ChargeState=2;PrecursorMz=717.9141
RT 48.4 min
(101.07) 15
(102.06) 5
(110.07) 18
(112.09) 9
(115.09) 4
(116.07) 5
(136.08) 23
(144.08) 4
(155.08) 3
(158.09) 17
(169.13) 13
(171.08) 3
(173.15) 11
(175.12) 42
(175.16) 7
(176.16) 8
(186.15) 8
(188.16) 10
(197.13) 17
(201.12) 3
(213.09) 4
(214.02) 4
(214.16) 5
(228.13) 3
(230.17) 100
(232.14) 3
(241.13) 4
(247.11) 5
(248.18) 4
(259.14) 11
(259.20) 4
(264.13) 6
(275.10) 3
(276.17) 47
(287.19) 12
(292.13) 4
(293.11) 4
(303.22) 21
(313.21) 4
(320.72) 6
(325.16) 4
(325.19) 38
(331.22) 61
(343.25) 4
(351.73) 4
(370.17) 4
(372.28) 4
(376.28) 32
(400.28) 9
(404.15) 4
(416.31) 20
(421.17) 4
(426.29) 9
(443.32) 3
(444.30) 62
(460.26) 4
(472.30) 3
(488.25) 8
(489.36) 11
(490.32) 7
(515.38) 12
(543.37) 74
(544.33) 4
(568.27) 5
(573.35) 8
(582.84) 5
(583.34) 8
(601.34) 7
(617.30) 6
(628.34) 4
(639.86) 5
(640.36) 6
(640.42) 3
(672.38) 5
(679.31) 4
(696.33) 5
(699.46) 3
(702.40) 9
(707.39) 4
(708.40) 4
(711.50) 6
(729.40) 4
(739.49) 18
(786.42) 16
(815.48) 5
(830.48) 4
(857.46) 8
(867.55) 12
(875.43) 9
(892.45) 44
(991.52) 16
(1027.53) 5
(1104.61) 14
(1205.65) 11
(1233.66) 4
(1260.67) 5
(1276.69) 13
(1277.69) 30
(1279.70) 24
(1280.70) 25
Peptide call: [+229.1629]-TIVPVQYETR (firm, 99%)
Chemical formula: C62[13C]4H108N15[15N]O19; Calculated monoisotopic mass: 1433.8081 Da; Mass error: +3.8 ppm; Matched intensity: 63%; Bonds covered: 8 of 9; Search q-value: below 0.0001; From protein: Calpain-3 (Capn3, Q64691); Protein positions: 316-325; Neutral mass: 1433.814 Da; Residues the ladder does not order: Y7-E8
Fragment annotation:
y(1)+	175.12
y(2)+	276.17
y(4)+	568.27
y(5)+	696.33
y(7)+	892.45
y(8)+	991.52
y(9)+	1104.61
b(1)+	331.22
b(2)+	444.30
b(3)+	543.37
b(4)+	640.42
b(5)+	739.49
b(6)+	867.55
y(1)-NH3+	158.09
y(2)-NH3+	259.14
y(5)-NH3+	679.31
y(7)-NH3+	875.43
b(2)-H2O+	426.29
a(1)+	303.22
a(2)+	416.31
a(3)+	515.38
a(5)+	711.50
internal VP-CO	169.13
internal VP	197.13
internal VQ	228.13
internal QY-CO	264.13
internal YE-H2O	275.10
internal QY	292.13
internal YE	293.11
internal PVQ	325.19
internal QYE	421.17
internal PVQY	488.25
internal PVQYE	617.30
imm. Q	101.07
imm. E	102.06
imm. R-NH3	112.09
imm. Y	136.08
cleaved tag	230.17
Probable co-eluting peptide: [+229.1629]-LEEAGGATSVQIEM[+15.9949]NK[+229.1629] [z=3] - y(1)+ 376.28, b(2)+ 472.30, y(2)+ 490.32, b(3)+ 601.34, b(4)+ 672.38, b(5)+ 729.40, b(6)+ 786.42, b(7)+ 857.46

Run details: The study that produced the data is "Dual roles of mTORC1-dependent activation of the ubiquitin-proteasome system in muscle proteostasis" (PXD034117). Sample from Mus musculus. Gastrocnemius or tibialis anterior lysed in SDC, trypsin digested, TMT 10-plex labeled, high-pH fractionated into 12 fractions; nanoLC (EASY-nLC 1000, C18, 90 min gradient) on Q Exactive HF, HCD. Conditions of this sample: material: skeletal muscle. For digestion, trypsin was used. The measurements were made on Q Exactive HF.